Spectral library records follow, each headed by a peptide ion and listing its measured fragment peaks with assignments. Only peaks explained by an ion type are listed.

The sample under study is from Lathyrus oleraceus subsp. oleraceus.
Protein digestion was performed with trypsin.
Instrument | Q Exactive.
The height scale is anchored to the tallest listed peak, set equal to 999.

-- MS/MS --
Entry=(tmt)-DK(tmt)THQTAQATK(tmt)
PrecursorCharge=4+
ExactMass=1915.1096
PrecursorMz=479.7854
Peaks
• 110.0715 — 226 = imm(H)
• 200.1030 — 22 = int AQ
• 230.1700 — 338 = cleaved tag
• 314.1922 — 40 = b4+++
• 329.7080 — 33 = y4-H2O++
• 345.1971 — 70 = b1
• 351.7307 — 58 = b2++
• 376.2753 — 325 = y1
• 459.3130 — 21 = y2-H2O
• 461.7805 — 42 = b4-H2O++
• 477.3234 — 294 = y2
• 530.3510 — 43 = y3-H2O
• 548.3619 — 307 = y3
• 659.3911 — 127 = y4-NH3
• 674.4612 — 57 = a2
• 676.4191 — 96 = y4
• 747.4584 — 26 = y5
• 775.5067 — 218 = a3
• 785.4927 — 115 = b3-H2O
• 803.4979 — 523 = b3
• 912.5656 — 999 = a4
• 940.5614 — 892 = b4
• 1040.6241 — 144 = a5
• 1068.6189 — 418 = b5
• 1151.6587 — 406 = b6-H2O
• 1169.6677 — 96 = b6
Reliability: very strong

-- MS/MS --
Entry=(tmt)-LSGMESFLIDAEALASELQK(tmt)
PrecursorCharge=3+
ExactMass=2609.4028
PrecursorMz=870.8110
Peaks
• 120.0809 — 707 = imm(F)
• 157.1338 — 65 = int AL-CO
• 185.1287 — 135 = int AL
• 187.0710 — 112 = int DA
• 201.0869 — 146 = int AE
• 229.1183 — 78 = int ID
• 230.1695 — 540 = cleaved tag
• 316.1140 — 100 = int DAE
• 342.2017 — 129 = int LID
• 343.2539 — 126 = b1
• 376.2749 — 605 = y1
• 487.3079 — 173 = b3
• 504.3345 — 405 = y2
• 617.4182 — 321 = y3
• 747.3890 — 309 = b5
• 816.4164 — 180 = b6-H2O
• 833.4941 — 136 = y5
• 834.4237 — 757 = b6
• 904.5333 — 353 = y6
• 953.4910 — 196 = a7
• 981.4925 — 898 = b7
• 1094.5776 — 999 = b8
Reliability: very strong

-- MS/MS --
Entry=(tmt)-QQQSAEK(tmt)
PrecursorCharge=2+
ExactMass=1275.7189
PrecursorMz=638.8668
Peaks
• 230.1702 — 941 = cleaved tag
• 330.2333 — 186 = a1
• 358.2289 — 352 = b1
• 376.2759 — 235 = y1
• 486.2868 — 161 = b2
• 505.3194 — 95 = y2
• 586.3542 — 95 = a3
• 614.3457 — 126 = b3
• 663.3892 — 273 = y4
• 673.3853 — 104 = a4
• 701.3782 — 108 = b4
• 1276.7242 — 999 = prec
Reliability: very strong

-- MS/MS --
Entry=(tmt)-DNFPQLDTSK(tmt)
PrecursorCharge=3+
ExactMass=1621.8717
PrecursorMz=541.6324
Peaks
• 120.0810 — 412 = imm(F)
• 189.0870 — 24 = int TS
• 217.0816 — 33 = int DT
• 226.1185 — 174 = int PQ
• 229.1178 — 32 = int LD
• 230.1701 — 554 = cleaved tag
• 345.1968 — 228 = b1
• 376.2754 — 354 = y1
• 431.2450 — 203 = a2
• 445.2977 — 29 = y2-H2O
• 459.2402 — 865 = b2
• 463.3078 — 368 = y2
• 546.3450 — 24 = y3-H2O
• 564.3552 — 304 = y3
• 578.3135 — 794 = a3
• 589.2830 — 37 = b3-NH3
• 606.3083 — 999 = b3
• 661.3724 — 97 = y4-H2O
• 679.3823 — 258 = y4
• 703.3604 — 54 = b4
• 774.4568 — 60 = y5-H2O
• 792.4640 — 103 = y5
• 803.4236 — 123 = a5
• 831.4197 — 193 = b5
• 903.4992 — 35 = y6-NH3
Reliability: very strong

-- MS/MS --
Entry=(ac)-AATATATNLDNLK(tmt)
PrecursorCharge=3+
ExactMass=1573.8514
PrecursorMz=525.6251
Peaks
• 114.0552 — 88 = b1
• 145.0972 — 205 = int AT-CO
• 155.0815 — 229 = int AT-H2O
• 173.0920 — 226 = int AT
• 185.0920 — 226 = b2
• 198.0874 — 33 = int TN-H2O
• 200.1394 — 88 = int NL-CO
• 216.0978 — 106 = int TN
• 228.1341 — 57 = int NL
• 229.1181 — 37 = int LD
• 230.0772 — 38 = int DN
• 230.1701 — 396 = cleaved tag
• 256.1293 — 126 = int TAT-H2O
• 268.1291 — 386 = b3-H2O
• 274.1398 — 43 = int TAT
• 286.1396 — 112 = b3
• 339.1660 — 236 = b4-H2O
• 343.1609 — 35 = int NLD
• 357.1762 — 24 = b4
• 376.2754 — 999 = y1
• 440.2136 — 131 = b5-H2O
• 489.3600 — 324 = y2
• 511.2517 — 55 = b6-H2O
• 586.3763 — 103 = y3-NH3
• 603.4027 — 360 = y3
• 700.4164 — 26 = y4-H2O
• 701.4024 — 144 = y4-NH3
• 718.4291 — 260 = y4
• 831.5132 — 73 = y5
Reliability: very strong

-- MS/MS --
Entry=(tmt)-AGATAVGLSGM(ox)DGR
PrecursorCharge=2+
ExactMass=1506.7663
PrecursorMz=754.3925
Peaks
• 112.0870 — 69 = imm(R-NH3)
• 158.0925 — 187 = y1-NH3
• 175.1189 — 159 = y1
• 215.1141 — 86 = y2-NH3
• 230.1704 — 662 = cleaved tag
• 232.1404 — 999 = y2
• 273.2121 — 178 = a1
• 301.2073 — 255 = b1
• 347.1667 — 131 = y3
• 358.2287 — 268 = b2
• 401.2704 — 128 = a3
• 429.2663 — 291 = b3
• 530.3132 — 324 = b4
• 574.2607 — 133 = y6-CH4SO
• 601.3504 — 343 = b5
• 700.4169 — 198 = b6
• 757.4411 — 435 = b7
• 914.4702 — 161 = y10-CH4SO
• 1212.6449 — 176 = b12-CH4SO
Reliability: very strong